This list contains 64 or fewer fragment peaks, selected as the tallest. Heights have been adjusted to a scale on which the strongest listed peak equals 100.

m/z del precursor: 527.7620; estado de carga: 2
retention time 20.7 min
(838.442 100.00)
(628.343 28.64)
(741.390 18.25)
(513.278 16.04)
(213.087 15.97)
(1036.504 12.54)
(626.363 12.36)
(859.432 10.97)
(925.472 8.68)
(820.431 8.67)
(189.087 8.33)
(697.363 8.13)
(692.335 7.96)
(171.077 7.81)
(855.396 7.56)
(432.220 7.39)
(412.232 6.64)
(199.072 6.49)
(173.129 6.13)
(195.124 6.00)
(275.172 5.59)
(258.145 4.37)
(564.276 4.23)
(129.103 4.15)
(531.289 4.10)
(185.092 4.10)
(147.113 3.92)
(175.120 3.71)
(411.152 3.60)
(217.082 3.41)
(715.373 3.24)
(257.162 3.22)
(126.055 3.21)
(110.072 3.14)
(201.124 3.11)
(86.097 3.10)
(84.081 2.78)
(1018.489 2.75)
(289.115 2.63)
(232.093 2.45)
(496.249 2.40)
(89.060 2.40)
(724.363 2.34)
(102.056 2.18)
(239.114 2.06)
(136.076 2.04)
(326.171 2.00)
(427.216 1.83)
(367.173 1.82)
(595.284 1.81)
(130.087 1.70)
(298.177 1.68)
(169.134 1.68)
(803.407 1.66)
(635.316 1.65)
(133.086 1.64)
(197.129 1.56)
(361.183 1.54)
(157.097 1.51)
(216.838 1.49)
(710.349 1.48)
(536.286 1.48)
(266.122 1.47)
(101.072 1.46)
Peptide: ESPDITHQK (firm)
Elemental formula: C44H71N13O17; Error: +0.3 ppm; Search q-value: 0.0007; From protein: Trafficking kinesin-binding protein 1 (TRAK1, Q9UPV9); Organism: Homo sapiens; Neutral mass: 1053.509 Da; Residues whose order the peaks leave open: none
Marked peaks:
838.442  y7
741.390  y6
513.278  y4
213.087  internal PD
626.363  y5
925.472  y8
820.431  y7-H2O
189.087  a2
692.335  internal PDITHQ
412.232  y3
199.072  b2-H2O
275.172  y2
258.145  y2-NH3
564.276  internal PDITH
129.103  y1-H2O
185.092  internal SP
147.113  y1
411.152  b4-H2O
217.082  b2
257.162  y2-H2O
110.072  imm(H)
86.097  imm(L/I)
84.081  imm(K-NH3)
496.249  y4-NH3
724.363  y6-NH3
102.056  a1
239.114  internal TH
326.171  internal PDI
367.173  internal THQ
130.087  y1-NH3
157.097  internal SP-CO
101.072  imm(Q)

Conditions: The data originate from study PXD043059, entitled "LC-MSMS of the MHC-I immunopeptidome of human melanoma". Organism(s): Homo sapiens. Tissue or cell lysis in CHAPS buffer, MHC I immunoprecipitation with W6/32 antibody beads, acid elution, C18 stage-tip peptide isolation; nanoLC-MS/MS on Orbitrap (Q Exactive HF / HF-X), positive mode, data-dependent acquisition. Experimental condition: extract: MHC class I immunoprecipitated peptides. Digestion: none; peptides measured without protease treatment.